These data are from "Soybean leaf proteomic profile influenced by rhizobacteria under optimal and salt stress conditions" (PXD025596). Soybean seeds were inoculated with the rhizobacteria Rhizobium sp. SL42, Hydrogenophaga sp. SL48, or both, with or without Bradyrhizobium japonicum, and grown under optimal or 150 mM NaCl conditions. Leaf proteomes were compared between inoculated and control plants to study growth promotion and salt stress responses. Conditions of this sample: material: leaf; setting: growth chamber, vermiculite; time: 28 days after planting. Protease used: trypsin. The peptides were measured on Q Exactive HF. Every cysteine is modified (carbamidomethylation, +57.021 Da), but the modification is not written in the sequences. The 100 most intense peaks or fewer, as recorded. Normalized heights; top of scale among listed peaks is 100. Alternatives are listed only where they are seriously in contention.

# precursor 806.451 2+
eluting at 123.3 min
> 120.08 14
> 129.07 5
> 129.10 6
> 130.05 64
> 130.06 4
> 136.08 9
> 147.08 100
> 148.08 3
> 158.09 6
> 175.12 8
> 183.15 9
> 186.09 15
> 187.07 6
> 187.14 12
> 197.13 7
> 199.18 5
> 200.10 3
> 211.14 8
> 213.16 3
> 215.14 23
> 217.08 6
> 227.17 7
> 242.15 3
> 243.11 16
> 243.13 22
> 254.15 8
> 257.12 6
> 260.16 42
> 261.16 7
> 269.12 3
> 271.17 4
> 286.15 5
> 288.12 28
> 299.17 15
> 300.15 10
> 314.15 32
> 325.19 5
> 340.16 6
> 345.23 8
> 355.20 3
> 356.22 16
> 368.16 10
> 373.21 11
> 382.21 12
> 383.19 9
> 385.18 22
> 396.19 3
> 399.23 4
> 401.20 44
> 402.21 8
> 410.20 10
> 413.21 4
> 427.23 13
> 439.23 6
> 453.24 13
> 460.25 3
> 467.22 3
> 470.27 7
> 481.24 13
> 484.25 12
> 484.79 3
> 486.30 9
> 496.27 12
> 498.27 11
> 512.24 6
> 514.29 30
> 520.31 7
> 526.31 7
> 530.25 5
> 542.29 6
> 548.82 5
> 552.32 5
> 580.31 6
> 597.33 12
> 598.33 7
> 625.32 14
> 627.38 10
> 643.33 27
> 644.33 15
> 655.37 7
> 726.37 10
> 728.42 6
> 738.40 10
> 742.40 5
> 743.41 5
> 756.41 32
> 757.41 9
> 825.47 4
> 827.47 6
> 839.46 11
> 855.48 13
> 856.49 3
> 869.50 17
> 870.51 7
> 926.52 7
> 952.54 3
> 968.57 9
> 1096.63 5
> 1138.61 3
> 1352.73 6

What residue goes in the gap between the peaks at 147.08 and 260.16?
Gap of 113.08 observed, consistent with residue mass 113.08 for leucine or isoleucine (L/I).

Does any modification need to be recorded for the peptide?
No, none.

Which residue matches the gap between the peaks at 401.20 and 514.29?
The gap amounts to 113.09; the matching residue is leucine or isoleucine (L/I) at residue mass 113.08.

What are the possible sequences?
ITGEILEIVAGANALQ [95%] or ITGEIELIVAGANALQ [5%]

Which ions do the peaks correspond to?
- y1, 147.08
- y1-NH3, 130.05
- b4, 401.20
- y2, 260.16
- int AGAN, 314.15
- b7, 756.41
- b5, 514.29
- int TGE, 288.12
- b2, 215.14
- y2-NH3, 243.13
- b8, 869.50
- int EIL, 356.22
- int GAN, 243.11
- int NAL, 299.17
- int AN, 186.09
- y4-H2O, 427.23
- a2, 187.14
- b5-H2O, 496.27
- y9-NH3, 839.46
- a4, 373.21
- b7-H2O, 738.40
- int GEI, 300.15
- y8-NH3, 726.37
- b7 13C, 757.41
- b9, 968.57
- b4-H2O, 383.19
- a5, 486.30
- b3-H2O, 254.15
- b4 13C, 402.21
- b2-H2O, 197.13
- int IL, 227.17
- a7, 728.42
- int GE, 187.07
- b14, 1352.73
- int AN-CO, 158.09
- int ANA, 257.12
- y1-H2O, 129.07
- b11, 1096.63
- y8, 743.41
- int IL-CO, 199.18
- int AGA, 200.10
- y2-H2O, 242.15
- y9, 856.49
- y1 13C, 148.08
- int IV, 213.16

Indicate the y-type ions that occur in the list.
y1, y2, y8 and y9.

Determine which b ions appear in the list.
b2, b4, b5, b7, b8, b9, b11 and b14.

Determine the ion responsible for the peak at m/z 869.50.
Identity of m/z 869.50: b8 - the first 8 residues (ITGEILEI), charge 1+.

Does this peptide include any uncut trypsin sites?
It has none.